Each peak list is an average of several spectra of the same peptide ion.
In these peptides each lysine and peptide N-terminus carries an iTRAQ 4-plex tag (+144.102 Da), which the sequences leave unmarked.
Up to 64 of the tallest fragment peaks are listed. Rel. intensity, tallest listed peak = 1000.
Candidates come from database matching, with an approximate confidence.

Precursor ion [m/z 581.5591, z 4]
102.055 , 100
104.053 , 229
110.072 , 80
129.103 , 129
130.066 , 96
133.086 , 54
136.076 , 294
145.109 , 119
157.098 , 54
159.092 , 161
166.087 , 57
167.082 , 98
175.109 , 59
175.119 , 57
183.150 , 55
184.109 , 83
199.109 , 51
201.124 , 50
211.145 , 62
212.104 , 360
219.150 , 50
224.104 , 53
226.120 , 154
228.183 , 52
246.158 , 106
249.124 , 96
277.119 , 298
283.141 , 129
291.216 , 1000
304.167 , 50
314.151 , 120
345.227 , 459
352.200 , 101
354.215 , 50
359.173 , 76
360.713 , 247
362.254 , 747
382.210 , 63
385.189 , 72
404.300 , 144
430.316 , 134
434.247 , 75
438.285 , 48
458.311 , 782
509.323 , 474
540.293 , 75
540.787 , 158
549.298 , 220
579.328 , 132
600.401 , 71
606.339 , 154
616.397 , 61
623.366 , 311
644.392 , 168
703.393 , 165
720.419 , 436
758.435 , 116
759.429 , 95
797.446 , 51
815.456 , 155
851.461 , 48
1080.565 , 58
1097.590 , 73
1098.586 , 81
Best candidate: TVIWNGPQGVFEMPNFAK
Probability correct: 99%
Modifications: only the fixed ones
Molecular formula: C103[13C]6H163N25[15N]2O27S
Calculated monoisotopic mass: 2322.2074 Da
Share of listed intensity explained: 78%
Protein match: Phosphoglycerate kinase (PGK, P27362)
Position in protein: 332-349
Species: Plasmodium falciparum
Interpreted peaks:
291.216 y(1)
458.311 b(3)
362.254 y(2)
509.323 y(3)
345.227 b(2)
720.419 y(5)
212.104 int. PN
623.366 y(4)
277.119 int. FE
360.713 y(5)^2
104.053 imm. M
644.392 b(4)
703.393 y(5)-NH3
159.092 imm. W
815.456 b(6)
606.339 y(4)-NH3
226.120 int. PQ
430.316 a(3)
283.141 int. GPQ
129.103 int. GV-CO
145.109 cleaved tag
758.435 b(5)
246.158 b(1)
352.200 y(5)-NH3^2
102.055 imm. E
249.124 int. FE-CO
759.429 b(5) 13C
184.109 int. PN-CO
1098.586 b(9) 13C
359.173 int. PNF
1097.590 b(9)
382.210 int. PQGV
616.397 a(4)
1080.565 b(9)-NH3
157.098 int. GV
797.446 b(6)-H2O
304.167 int. GVF
851.461 y(6)

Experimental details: The sample material stems from Plasmodium falciparum. Fragment ions were generated by HCD.